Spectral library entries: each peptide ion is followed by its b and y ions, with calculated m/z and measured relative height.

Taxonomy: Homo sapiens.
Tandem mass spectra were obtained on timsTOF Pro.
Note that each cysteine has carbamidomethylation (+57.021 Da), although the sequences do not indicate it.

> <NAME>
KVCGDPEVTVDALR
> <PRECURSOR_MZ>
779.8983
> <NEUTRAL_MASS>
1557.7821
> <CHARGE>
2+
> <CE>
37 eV
m/z,Int.,annotation
359.240,0.734,y3
445.223,0.617,b4
560.250,0.755,b5
573.336,0.830,y5
674.383,1.000,y6
773.452,0.213,y7
999.547,0.755,y9
1085.530,0.638,b10
1114.574,0.755,y10
END

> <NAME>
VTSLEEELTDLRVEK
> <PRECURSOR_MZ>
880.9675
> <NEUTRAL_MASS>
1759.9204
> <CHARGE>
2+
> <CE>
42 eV
m/z,Int.,annotation
530.282,0.235,b5
531.325,0.288,y4
644.409,1.000,y5
659.325,0.285,b6
759.436,0.178,y6
788.367,0.310,b7
860.484,0.391,y7
901.451,0.199,b8
973.568,0.356,y8
1102.610,0.221,y9
1117.526,0.217,b10
1231.653,0.242,y10
1360.695,0.299,y11
1560.812,0.231,y13
1614.822,0.288,b14
END

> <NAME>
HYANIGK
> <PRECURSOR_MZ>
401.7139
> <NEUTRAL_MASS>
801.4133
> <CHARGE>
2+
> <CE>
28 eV
m/z,Int.,annotation
301.130,0.301,b2
317.218,0.688,y3
372.167,0.946,b3
431.261,0.893,y4
486.210,0.860,b4
502.298,0.936,y5
656.315,0.656,b6
665.362,1.000,y6
END

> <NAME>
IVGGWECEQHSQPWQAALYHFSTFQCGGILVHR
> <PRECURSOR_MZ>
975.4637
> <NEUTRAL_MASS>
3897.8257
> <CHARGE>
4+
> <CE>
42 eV
m/z,Int.,annotation
411.246,0.576,y3
456.248,0.924,y8++
513.282,0.811,b5
524.330,0.447,y4
637.414,0.758,y5
694.436,0.659,y6
751.457,0.402,y7
754.833,0.909,b13++
802.355,0.492,b7
911.488,0.386,y8
947.420,1.000,b16++
1039.026,0.962,y18++
1039.481,0.462,b18++
1039.547,0.394,y9
1103.055,0.826,y19++
1244.621,0.250,y21++
1549.246,0.818,y26++
END

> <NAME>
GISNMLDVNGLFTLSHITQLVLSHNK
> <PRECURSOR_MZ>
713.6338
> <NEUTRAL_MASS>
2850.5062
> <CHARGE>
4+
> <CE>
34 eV
m/z,Int.,annotation
372.188,0.461,b4
398.215,0.817,y3
485.247,0.772,y4
503.228,0.556,b5
598.331,0.800,y5
616.312,0.578,b6
645.370,0.556,y11++
688.886,1.000,y12++
697.399,0.367,y6
731.339,0.406,b7
745.428,0.472,y13++
795.952,0.667,y14++
810.483,0.317,y7
830.408,0.228,b8
850.427,0.711,b16++
869.486,0.456,y15++
938.542,0.267,y8
954.539,0.605,y17++
957.493,0.633,b18++
1001.472,0.417,b10
1011.560,0.311,y18++
1039.589,0.056,y9
1061.094,0.645,y19++
1118.608,0.450,y20++
1152.674,0.050,y10
1175.150,0.478,y21++
1289.732,0.261,y11
END

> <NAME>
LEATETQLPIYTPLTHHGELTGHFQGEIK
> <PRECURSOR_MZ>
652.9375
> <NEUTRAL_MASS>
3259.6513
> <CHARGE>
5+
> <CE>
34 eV
m/z,Int.,annotation
243.134,0.344,b2
415.219,0.958,b4
446.261,0.681,y4
458.238,0.664,y8++
574.320,0.866,y5
721.388,0.336,y6
726.865,0.958,y13++
773.368,0.454,b7
845.918,0.714,y15++
858.447,0.546,y7
915.468,0.866,y8
950.987,1.000,y17++
1001.511,0.840,y18++
1002.015,0.613,b18++
1083.042,0.941,y19++
1139.584,0.319,y20++
1244.653,0.706,y22++
1258.643,0.344,y11
END

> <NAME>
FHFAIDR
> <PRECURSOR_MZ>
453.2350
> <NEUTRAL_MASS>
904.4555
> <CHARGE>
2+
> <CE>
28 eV
m/z,Int.,annotation
285.135,0.174,b2
432.203,0.116,b3
474.267,0.194,y4
503.240,0.067,b4
621.336,1.000,y5
758.394,0.100,y6
END